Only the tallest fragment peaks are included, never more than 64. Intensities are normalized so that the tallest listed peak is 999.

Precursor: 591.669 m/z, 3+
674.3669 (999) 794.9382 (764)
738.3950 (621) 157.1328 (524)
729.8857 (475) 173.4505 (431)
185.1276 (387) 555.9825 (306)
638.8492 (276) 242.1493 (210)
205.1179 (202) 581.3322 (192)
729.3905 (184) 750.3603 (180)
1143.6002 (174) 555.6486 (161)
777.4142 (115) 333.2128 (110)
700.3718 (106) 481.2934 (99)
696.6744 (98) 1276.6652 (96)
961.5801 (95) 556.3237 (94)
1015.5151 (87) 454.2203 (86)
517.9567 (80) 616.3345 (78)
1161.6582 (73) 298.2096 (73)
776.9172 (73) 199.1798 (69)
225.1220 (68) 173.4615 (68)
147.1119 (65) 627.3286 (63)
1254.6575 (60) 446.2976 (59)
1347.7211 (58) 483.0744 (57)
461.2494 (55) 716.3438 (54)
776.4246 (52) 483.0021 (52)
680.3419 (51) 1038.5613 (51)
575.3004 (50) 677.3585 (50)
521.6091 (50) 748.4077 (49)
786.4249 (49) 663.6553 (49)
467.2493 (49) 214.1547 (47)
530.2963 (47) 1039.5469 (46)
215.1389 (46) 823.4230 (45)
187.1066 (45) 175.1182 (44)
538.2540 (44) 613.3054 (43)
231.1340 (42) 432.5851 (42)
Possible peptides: {"ALLQADAEYRPVLKK[+58.0055]": 0.70, "none of these": 0.30}
Measured neutral mass: 1771.985 Da
Fragment matches: 157.1328 a2, 185.1276 b2, 187.1066 y1-H2O, 205.1179 y1, 214.1547 int LQ-CO, 215.1389 y3-NH3^2+, 242.1493 int LQ, 298.2096 b3, 333.2128 y2, 446.2976 y3, 481.2934 y7^2+, 530.2963 y13^3+, 581.3322 y9^2+, 638.8492 y10^2+, 674.3669 y11^2+, 729.3905 y12-H2O^2+, 729.8857 y12-NH3^2+, 738.3950 y12^2+, 776.4246 b14-NH3^2+, 786.4249 y13-NH3^2+, 794.9382 y13^2+, 961.5801 y7, 1161.6582 y9, 1347.7211 y11

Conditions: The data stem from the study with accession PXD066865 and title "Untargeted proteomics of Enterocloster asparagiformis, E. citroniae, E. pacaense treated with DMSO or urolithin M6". Conditions of this sample: material: cell lysate; treatment: vehicle (DMSO); time: 4 h. The proteins had been digested by trypsin. Spectra from Orbitrap Fusion.